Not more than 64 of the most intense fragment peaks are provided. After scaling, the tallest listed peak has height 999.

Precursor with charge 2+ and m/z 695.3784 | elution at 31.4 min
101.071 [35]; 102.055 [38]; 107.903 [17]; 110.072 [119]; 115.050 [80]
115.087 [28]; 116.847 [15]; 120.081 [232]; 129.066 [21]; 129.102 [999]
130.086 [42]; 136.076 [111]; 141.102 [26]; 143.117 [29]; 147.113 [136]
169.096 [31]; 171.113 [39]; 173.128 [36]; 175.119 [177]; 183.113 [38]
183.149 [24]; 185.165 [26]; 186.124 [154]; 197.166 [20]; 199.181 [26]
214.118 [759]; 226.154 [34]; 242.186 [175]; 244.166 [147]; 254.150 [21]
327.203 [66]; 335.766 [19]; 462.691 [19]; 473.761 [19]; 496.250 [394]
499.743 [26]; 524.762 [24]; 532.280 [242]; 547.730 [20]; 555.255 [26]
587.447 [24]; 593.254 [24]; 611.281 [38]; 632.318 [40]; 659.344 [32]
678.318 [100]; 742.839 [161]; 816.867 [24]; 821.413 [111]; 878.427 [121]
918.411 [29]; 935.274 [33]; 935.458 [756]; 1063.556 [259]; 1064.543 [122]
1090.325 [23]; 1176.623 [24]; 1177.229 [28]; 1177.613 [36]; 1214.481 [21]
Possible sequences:
* (carb)-AVLKGGPLDGTYR - 0.99
Calculated mass: 1388.7412 Da; Precursor mass error: +0.7 ppm; Intensity explained: 53%; Bonds covered: 9 of 12; From protein: Carbonic anhydrase 2 (CA2, P00918); Residues: 77-89; Species: Homo sapiens; Residues whose order the peaks leave open: P7-L8, G10-Y12
Peak labels:
mz,ion
115.050,b1
136.076,immonium Y
175.119,y1
186.124,a2
214.118,b2
242.186,int. LK
327.203,b3
496.250,y4
532.280,y10 2+
611.281,y5
821.413,y7
878.427,y8
935.458,y9
1063.556,y10
1176.623,y11

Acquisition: This sample is of Homo sapiens origin. Recorded for this sample: material: lung tissue; clinical group: adjacent non-tumor lung; method: label-free LC-MS/MS, Q Exactive, basic reversed-phase fractionation; fraction: bRPLC fraction 09. Protease used: trypsin. Acquired with HCD fragmentation.